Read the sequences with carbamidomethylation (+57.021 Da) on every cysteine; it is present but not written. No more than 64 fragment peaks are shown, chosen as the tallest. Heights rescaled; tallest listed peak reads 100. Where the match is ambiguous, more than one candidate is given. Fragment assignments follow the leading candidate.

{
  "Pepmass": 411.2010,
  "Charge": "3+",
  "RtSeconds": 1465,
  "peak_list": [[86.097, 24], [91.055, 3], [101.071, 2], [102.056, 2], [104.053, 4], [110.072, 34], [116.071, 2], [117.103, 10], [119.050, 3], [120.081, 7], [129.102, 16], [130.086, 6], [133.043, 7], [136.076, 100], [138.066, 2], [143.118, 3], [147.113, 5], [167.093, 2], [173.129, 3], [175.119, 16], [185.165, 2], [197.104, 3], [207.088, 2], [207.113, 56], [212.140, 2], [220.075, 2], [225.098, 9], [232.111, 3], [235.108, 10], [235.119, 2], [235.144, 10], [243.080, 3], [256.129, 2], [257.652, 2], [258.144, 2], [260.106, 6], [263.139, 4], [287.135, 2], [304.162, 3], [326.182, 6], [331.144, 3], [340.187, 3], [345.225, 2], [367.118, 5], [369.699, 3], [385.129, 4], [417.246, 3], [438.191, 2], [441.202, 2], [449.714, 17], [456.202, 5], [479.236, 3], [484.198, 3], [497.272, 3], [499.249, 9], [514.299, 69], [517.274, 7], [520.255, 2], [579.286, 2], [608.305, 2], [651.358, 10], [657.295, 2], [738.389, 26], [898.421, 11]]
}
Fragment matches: imm. L/I (86.097) | imm. E (102.056) | imm. H (110.072) | imm. C(cam) (133.043) | imm. Y (136.076) | y1+ (175.119) | internal SH-CO (197.104) | internal SH-H2O (207.088) | a2+ (207.113) | internal SH (225.098) | internal VC-CO (232.111) | b2+ (235.108) | internal HP (235.119) | internal YV-CO (235.144) | y4++ (257.652) | internal VC (260.106) | internal YV (263.139) | y2-NH3+ (287.135) | y2+ (304.162) | y5++ (326.182) | internal PLE (340.187) | internal CSH-H2O (367.118) | y6++ (369.699) | internal CSH (385.129) | y3+ (417.246) | y7-NH3++ (441.202) | y7++ (449.714) | internal VCSH (484.198) | y4-NH3+ (497.272) | y8++ (499.249) | y4+ (514.299) | y5+ (651.358) | y6+ (738.389) | y7+ (898.421)
ID: AYVCSHPLER - 99%
Modifications: only the fixed ones
Precursor mass error: -0.3 ppm
Measured neutral mass: 1230.581 Da
Order not shown by the fragments: A1-Y2

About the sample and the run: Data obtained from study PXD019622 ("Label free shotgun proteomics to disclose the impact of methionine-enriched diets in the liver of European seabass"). Source organism: Dicentrarchus labrax. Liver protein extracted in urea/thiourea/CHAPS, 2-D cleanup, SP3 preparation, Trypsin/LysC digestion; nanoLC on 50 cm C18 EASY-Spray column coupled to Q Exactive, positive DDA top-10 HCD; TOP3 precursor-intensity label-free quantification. Sample conditions: material: liver; time: 85 days of feeding. Proteins were subjected to digestion with trypsin. The instrument was Q Exactive.